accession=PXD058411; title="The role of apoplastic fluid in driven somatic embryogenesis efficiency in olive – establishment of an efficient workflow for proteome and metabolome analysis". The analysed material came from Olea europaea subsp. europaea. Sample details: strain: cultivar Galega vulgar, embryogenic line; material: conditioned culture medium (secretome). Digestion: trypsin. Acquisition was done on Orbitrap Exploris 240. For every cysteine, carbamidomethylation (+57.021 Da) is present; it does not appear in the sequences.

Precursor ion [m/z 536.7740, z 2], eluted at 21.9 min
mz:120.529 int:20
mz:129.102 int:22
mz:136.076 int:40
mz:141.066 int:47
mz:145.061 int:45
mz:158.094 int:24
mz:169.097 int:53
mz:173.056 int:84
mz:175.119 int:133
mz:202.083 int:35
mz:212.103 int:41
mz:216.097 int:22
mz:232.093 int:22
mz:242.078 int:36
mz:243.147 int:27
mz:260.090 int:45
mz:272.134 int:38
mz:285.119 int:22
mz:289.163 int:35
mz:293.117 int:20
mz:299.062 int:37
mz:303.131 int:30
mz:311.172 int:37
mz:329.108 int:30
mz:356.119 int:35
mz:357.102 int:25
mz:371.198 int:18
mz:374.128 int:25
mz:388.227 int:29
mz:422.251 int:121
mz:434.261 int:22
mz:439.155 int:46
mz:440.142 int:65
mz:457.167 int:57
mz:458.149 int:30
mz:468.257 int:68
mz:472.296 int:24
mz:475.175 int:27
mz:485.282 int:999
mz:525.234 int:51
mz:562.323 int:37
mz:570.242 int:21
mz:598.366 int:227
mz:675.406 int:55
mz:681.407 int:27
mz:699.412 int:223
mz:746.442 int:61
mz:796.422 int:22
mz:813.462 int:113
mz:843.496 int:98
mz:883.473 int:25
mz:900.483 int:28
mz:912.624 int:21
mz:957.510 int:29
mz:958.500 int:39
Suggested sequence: N[Deamidated]GSNTLPVNR (prob. 0.99)
Calculated monoisotopic mass: 1071.5309 Da; Cleavages seen: 9 of 9
Peak identities:
| m/z | ion |
|---|---|
| 175.119 | y1 |
| 289.163 | y2 |
| 388.227 | y3 |
| 485.282 | y4 |
| 598.366 | y5 |
| 699.412 | y6 |
| 813.462 | y7 |
| 900.483 | y8 |
| 957.510 | y9 |
| 173.056 | b2 |
| 260.090 | b3 |
| 374.128 | b4 |
| 475.175 | b5 |
| 158.094 | y1-NH3 |
| 272.134 | y2-NH3 |
| 371.198 | y3-NH3 |
| 468.257 | y4-NH3 |
| 681.407 | y6-H2O |
| 796.422 | y7-NH3 |
| 883.473 | y8-NH3 |
| 242.078 | b3-H2O |
| 356.119 | b4-H2O |
| 357.102 | b4-NH3 |
| 457.167 | b5-H2O |
| 458.149 | b5-NH3 |
| 570.242 | b6-H2O |
| 145.061 | a2 |
| 232.093 | a3 |
| 202.083 | internal SN |
| 216.097 | internal NT |
| 285.119 | internal SNT-H2O |
| 303.131 | internal SNT |
| 311.172 | internal PVN |